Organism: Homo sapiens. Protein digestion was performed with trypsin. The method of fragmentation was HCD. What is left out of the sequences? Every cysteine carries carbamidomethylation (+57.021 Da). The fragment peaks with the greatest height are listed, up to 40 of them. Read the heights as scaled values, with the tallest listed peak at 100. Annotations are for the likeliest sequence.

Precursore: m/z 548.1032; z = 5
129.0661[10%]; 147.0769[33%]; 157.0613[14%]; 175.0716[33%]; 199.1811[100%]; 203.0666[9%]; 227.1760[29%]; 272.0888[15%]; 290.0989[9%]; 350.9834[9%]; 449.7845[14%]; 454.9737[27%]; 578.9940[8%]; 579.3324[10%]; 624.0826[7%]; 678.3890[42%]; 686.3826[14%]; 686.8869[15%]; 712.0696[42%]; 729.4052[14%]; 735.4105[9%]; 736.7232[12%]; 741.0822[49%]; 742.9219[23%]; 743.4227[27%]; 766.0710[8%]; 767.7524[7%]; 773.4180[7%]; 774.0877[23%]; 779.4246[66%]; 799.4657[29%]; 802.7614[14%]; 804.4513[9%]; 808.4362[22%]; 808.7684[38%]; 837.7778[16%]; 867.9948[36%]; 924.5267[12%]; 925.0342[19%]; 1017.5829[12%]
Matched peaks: 199.18 [a2]; 779.42 [y20(3+)]; 741.08 [y19(3+)]; 678.39 [y17(3+)]; 712.07 [y18(3+)]; 808.77 [y21(3+) 13C]; 867.99 [y14(2+)]; 175.07 [internal-SS]; 147.08 [internal-SS-CO]; 799.47 [y13(2+)]; 227.18 [b2]; 743.42 [y12(2+) 13C]; 742.92 [y12(2+)]; 808.44 [y21(3+)]; 272.09 [internal-SSD-H2O]; 686.89 [y11(2+) 13C]; 449.78 [y7(2+)]; 157.06 [internal-SS-H2O]; 686.38 [y11(2+)]; 579.33 [y14(3+) 13C]; 203.07 [internal-SD]; 290.10 [internal-SSD]; 578.99 [y14(3+)]
Peptide: IISSDSTGQLHLLMVNETRPRLQK - 0.99
Modifications: none | Chemical formula: C117H202N36O37S | Theoretical neutral mass: 2735.4752 Da | Protein match: Diphthine methyltransferase (DPH7, Q9BTV6)